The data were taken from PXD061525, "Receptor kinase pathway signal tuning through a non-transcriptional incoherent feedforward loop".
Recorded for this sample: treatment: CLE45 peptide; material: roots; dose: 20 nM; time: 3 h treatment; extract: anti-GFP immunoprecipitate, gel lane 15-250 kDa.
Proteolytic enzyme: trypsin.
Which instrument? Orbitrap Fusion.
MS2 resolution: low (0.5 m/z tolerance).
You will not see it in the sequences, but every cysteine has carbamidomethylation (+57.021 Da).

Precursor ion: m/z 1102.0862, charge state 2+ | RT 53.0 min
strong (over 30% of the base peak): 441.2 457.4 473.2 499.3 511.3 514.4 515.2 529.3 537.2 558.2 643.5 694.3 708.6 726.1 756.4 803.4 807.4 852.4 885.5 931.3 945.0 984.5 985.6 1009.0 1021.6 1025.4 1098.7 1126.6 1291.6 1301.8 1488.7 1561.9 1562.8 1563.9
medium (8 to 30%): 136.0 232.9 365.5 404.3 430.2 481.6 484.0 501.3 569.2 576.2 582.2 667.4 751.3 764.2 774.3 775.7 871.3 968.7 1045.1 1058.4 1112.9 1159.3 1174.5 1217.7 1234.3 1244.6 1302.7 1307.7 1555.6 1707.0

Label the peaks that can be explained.
136.0,imm. Y
457.4,y4
514.4,y5
643.5,y6
756.4,y7
885.5,y8
984.5,y9
985.6,y9+i
1244.6,y11
1301.8,y12
1302.7,y12+i
1561.9,y14

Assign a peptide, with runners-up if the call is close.
  LGIVDGSPYGFLVELEGPNVK - 99%

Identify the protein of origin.
Heat shock 70 kDa protein 17 (HSP70-17, F4JMJ1), residues 428 to 448; number of other genes with the same peptide: 3.

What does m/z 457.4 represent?
Identity of m/z 457.4: y4 - the last 4 residues (PNVK), charge 1+.

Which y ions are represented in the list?
y4, y5, y6, y7, y8, y9, y11, y12 and y14.

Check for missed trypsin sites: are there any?
No.